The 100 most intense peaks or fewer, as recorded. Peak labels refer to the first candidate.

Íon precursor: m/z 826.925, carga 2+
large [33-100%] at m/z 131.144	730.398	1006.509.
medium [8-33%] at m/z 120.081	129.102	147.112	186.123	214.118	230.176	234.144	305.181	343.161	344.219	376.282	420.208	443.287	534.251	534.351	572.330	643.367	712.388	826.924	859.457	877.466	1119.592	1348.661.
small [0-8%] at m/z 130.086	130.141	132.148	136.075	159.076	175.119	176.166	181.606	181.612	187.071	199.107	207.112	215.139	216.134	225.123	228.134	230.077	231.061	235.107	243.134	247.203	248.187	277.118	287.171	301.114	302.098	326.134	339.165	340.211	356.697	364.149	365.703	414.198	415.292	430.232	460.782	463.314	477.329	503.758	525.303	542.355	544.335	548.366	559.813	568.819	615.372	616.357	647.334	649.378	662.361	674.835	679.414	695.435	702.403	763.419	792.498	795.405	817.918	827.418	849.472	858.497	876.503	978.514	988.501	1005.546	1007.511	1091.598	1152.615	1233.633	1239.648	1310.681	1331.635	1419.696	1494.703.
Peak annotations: y1 (376.282), y2 (463.314), y3 (534.351), y4 (649.378), y5 (763.419), y6 (876.503), y7 (1005.546), y8 (1152.615), y9 (1239.648), y10 (1310.681), b2 (214.118), b3 (343.161), b4 (414.198), y6-H2O (858.497), y6-NH3 (859.457), y6-NH3^2+ (430.232), y7-NH3 (988.501), y10-NH3^2+ (647.334), b3-NH3 (326.134), a2 (186.123), p-H2O^2+ (817.918), p^2+ (826.924), imm(F) (120.081), tag reporter (130.141), tag reporter (131.144), tag reporter isotope (132.148), p^2+ isotope (827.418)
Ranked matches:
1. NVEASFELNDASK[TMT6plex]: very high
Mods: a TMT 6/10/11-plex tag on K13
Elemental formula: C68[13C]4H114N17[15N]O26
Explained intensity: 32%
Backbone bonds with an ion: 11 of 12
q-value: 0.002
Observed mass: 1651.835 Da

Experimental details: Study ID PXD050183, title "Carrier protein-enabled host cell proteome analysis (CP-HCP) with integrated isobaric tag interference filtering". The analysed material came from Escherichia coli. Experimental condition: strain: DH5-alpha; material: cell lysate digest; medium: LB broth. Digest: trypsin. MS2 spectra: HCD, acquired on Orbitrap Fusion.